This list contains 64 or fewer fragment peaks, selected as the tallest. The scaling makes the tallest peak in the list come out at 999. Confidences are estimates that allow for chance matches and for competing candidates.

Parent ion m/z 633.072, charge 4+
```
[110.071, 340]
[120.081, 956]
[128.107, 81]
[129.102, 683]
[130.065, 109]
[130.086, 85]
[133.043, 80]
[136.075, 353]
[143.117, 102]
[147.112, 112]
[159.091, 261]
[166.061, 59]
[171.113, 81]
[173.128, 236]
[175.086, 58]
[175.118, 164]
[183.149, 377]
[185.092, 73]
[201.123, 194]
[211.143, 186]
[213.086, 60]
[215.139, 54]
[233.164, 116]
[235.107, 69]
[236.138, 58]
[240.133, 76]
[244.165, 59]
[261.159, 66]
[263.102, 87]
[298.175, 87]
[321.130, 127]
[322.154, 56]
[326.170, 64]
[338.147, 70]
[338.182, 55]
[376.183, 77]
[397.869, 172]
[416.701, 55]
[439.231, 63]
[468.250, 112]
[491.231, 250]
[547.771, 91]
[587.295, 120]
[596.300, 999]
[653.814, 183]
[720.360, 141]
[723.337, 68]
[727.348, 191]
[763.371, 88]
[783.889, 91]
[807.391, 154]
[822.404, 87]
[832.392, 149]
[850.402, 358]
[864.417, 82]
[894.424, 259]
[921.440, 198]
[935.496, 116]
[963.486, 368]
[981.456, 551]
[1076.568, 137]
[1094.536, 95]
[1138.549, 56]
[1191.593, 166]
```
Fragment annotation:
m/z 120.081: F immonium
m/z 136.075: Y immonium
m/z 173.128: a2
m/z 175.118: y1
m/z 183.149: int(PL-CO)
m/z 185.092: int(DP-CO)
m/z 201.123: b2
m/z 211.143: int(PL)
m/z 213.086: int(DP)
m/z 233.164: int(LF-CO)
m/z 235.107: int(FD-CO)
m/z 261.159: int(LF)
m/z 263.102: int(FD)
m/z 298.175: int(PLS)
m/z 326.170: int(DPL)
m/z 376.183: int(LFD)
m/z 397.869: y11+++
m/z 416.701: b7-H2O++
m/z 491.231: y9++
m/z 547.771: y10++
m/z 587.295: y11-H2O++
m/z 596.300: y11++
m/z 653.814: y12++
m/z 720.360: y6
m/z 727.348: y13++
m/z 763.371: b6
m/z 783.889: y14++
m/z 807.391: y7
m/z 822.404: a7
m/z 832.392: b7-H2O
m/z 850.402: b7
m/z 894.424: y8
m/z 935.496: a8
m/z 963.486: b8
m/z 981.456: y9
m/z 1076.568: b9
m/z 1094.536: y10
m/z 1191.593: y11
Putative peptide: VTYRENSLLFDPLSSSSSNKER
Certainty: 0.99
Mods: none
Molecular formula: C108H173N31O39
Share of listed intensity explained: 71%
Bond coverage: 13 of 21
Protein match: Aminopeptidase N (ANPEP, P15144)
Residues: 360-381
Observed mass: 2528.259 Da
Order taken from the database: V1-T2, Y3-N6, S17-E21

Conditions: The origin of the sample is Homo sapiens. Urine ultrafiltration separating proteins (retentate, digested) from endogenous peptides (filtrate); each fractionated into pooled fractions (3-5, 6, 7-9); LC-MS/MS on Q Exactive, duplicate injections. Experimental condition: material: urine; clinical group: healthy; extract: protein fraction (ultrafiltration retentate, digested); fraction: fraction 7-9; method: LC-MS/MS, Q Exactive. Spectra were acquired by HCD fragmentation.